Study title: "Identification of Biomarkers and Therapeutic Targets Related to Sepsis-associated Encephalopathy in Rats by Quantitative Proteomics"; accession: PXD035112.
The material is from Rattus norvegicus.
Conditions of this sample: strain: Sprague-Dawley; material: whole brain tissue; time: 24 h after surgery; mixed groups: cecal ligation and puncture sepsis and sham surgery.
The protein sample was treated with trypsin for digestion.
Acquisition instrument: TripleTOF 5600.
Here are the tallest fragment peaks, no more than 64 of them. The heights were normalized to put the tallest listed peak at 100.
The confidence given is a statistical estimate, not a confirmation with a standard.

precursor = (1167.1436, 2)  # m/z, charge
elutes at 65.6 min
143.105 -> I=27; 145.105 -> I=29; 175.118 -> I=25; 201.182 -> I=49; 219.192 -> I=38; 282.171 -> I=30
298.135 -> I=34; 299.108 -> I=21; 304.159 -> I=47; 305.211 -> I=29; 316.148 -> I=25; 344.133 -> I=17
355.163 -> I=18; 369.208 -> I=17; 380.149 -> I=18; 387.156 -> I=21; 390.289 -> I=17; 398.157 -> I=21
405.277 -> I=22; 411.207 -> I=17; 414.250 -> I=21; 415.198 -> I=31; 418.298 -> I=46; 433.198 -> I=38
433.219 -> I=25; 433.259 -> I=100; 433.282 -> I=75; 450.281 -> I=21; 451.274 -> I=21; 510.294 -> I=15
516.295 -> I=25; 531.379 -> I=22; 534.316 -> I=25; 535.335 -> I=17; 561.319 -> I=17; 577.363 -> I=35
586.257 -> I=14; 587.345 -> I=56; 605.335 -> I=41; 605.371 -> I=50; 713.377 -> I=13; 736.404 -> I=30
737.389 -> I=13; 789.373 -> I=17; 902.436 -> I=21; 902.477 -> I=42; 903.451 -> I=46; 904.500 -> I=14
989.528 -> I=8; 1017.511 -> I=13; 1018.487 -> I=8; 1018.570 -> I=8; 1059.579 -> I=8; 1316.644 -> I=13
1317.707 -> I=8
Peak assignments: 175.12 (y1); 304.16 (y2); 305.21 (whole tag); 369.21 (int. PAIS); 405.28 (a1); 415.20 (y3-H2O); 433.20 (y3); 534.32 (b2); 577.36 (a3); 587.35 (b3-H2O); 736.40 (b4); 789.37 (y6); 902.44 (y7); 904.50 (b6); 1316.64 (y11)
Likeliest peptide: [+304.2054]-QTAMPAISVLDLLQDEER (prob. 90%)
PTMs: an iTRAQ 8-plex tag on the N-terminus
Chemical formula: C93[13C]7H169N26[15N]O34S
Mass error: +20.4 ppm
Bonds covered: 9 of 17
Source protein: Afadin (rCG_29130, A6KS85)
Residues: 1511-1528
Taxon: Rattus norvegicus
Order not fixed by the main ion series: Q1-T2, A3-M4, P5-A6, S8-D11, L13-D15